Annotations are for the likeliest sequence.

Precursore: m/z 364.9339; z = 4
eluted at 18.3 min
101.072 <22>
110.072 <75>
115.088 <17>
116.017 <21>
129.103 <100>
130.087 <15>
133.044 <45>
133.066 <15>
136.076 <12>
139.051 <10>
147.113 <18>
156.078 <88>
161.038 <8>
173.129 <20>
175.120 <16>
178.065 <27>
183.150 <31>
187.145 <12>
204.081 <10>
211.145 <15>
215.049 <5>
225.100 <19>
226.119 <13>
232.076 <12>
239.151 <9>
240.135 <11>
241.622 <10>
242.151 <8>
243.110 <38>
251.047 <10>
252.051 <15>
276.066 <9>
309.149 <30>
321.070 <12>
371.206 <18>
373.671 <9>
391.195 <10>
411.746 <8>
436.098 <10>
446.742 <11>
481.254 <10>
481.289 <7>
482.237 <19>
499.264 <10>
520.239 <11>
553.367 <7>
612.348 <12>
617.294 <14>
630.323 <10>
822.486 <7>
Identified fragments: 156.078 -> y1+, 110.072 -> H immonium, 133.044 -> C(cam) immonium, 243.110 -> y2+, 101.072 -> Q immonium, 225.100 -> y2-H2O+, 482.237 -> y4-NH3+, 371.206 -> y3+, 232.076 -> b2+, 612.348 -> y5+, 481.254 -> y4-H2O+, 499.264 -> y4+, 241.622 -> y4-NH3++, 436.098 -> internal C(cam)C(cam)D, 204.081 -> a2+, 411.746 -> y7++, 822.486 -> y7+
Assignment: AC(cam)C(cam)DKPLLQKSH, probability 0.99
Modifications: carbamidomethylation on C2 and carbamidomethylation on C3 | Molecular formula: C60H101N19O19S2 | Monoisotopic mass: 1455.6963 Da | Precursor error: +7.0 ppm | Protein: Albumin (ALB, P35747) | Organism: Equus caballus | Observed mass: 1455.706 Da | Order not fixed by the main ion series: A1-C2, C3-K5, P6-L7

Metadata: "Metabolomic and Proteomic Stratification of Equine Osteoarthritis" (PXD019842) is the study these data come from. Sample species: Equus caballus. The digesting enzyme was trypsin. Acquired on Q Exactive.